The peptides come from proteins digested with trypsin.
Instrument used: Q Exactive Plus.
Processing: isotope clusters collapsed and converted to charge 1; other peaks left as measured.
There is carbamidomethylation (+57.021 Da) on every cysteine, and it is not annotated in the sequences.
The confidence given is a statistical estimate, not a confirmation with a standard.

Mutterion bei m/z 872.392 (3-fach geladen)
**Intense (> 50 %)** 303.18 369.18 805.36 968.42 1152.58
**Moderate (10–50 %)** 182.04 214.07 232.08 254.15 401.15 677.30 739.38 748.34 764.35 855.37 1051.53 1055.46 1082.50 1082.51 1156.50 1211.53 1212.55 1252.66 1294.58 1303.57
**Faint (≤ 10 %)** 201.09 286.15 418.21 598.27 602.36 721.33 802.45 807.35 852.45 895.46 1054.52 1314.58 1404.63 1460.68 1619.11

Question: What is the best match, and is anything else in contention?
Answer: NRPM(+15.99)NPENIETFTSYGACVDQR
Assignment confidence: 98%
Alternatives: -

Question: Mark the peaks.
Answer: 286.15 y2-NH3; 303.18 y2; 418.21 y3; 677.30 y5; 721.33 b12-H2O(2+); 748.34 y6; 805.36 y7; 855.37 b7; 968.42 y8; 1055.46 y9; 1082.50 b9; 1156.50 y10; 1211.53 b10; 1294.58 b11-H2O; 1303.57 y11; 1404.63 y12

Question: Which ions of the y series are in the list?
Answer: y2, y3, y5, y6, y7, y8, y9, y10, y11 and y12.

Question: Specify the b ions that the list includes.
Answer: b7, b9 and b10.

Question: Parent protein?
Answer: Carboxypeptidase Q (BKM63_14680, A0A1J7CJK1), residues 154 to 175 (shared; other genes: 1).